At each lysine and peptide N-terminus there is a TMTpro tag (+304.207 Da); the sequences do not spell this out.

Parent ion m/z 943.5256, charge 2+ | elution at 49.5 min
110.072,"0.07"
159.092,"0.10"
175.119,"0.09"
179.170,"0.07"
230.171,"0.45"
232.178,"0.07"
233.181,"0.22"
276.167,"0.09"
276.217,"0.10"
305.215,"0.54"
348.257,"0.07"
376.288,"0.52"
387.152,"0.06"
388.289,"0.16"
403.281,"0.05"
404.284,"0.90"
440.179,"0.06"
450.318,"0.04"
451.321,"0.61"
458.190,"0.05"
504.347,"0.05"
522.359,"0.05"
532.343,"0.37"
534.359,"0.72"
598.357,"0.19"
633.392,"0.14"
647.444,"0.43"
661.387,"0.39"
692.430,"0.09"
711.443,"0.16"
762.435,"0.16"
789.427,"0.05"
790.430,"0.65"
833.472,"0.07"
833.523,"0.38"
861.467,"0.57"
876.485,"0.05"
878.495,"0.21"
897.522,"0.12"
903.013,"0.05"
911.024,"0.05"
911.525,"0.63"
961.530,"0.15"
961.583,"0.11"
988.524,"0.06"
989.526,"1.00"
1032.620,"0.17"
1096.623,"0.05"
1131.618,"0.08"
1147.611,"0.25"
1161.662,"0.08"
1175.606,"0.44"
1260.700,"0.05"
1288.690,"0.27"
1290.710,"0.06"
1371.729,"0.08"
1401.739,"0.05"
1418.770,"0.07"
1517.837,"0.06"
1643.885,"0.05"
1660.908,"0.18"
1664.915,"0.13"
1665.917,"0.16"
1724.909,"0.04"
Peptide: VQEEAQWLM[Oxidation]K
Chance of being right: 99%
Could also be: none close
Modifications: oxidation on M9
Explained intensity: 79%
Backbone bonds with an ion: 9 of 9
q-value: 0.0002
Observed mass: 1885.037 Da
Order taken from the database: none
Marked peaks:
m/z 451.321: y1
m/z 598.357: y2
m/z 711.443: y3
m/z 897.522: y4
m/z 1096.623: y6
m/z 404.284: b1
m/z 532.343: b2
m/z 661.387: b3
m/z 790.430: b4
m/z 861.467: b5
m/z 989.526: b6
m/z 1175.606: b7
m/z 1288.690: b8
m/z 534.359: y2-CH4SO
m/z 647.444: y3-CH4SO
m/z 833.523: y4-CH4SO
m/z 961.583: y5-CH4SO
m/z 1032.620: y6-CH4SO
m/z 1161.662: y7-CH4SO
m/z 1290.710: y8-CH4SO
m/z 1418.770: y9-CH4SO
m/z 1371.729: b9-CH4SO
m/z 376.288: a1
m/z 504.347: a2
m/z 633.392: a3
m/z 762.435: a4
m/z 833.472: a5
m/z 961.530: a6
m/z 1147.611: a7
m/z 1260.700: a8
m/z 911.525: precursor-CH4SO++
m/z 387.152: int QEE
m/z 458.190: int QEEA
m/z 159.092: W immonium
m/z 305.215: tag ion

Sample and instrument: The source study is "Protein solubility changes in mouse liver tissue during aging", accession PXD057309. The sample material stems from Mus musculus. Proteins were subjected to digestion with trypsin. MS instrument: Orbitrap Exploris 480 | fragmentation: HCD.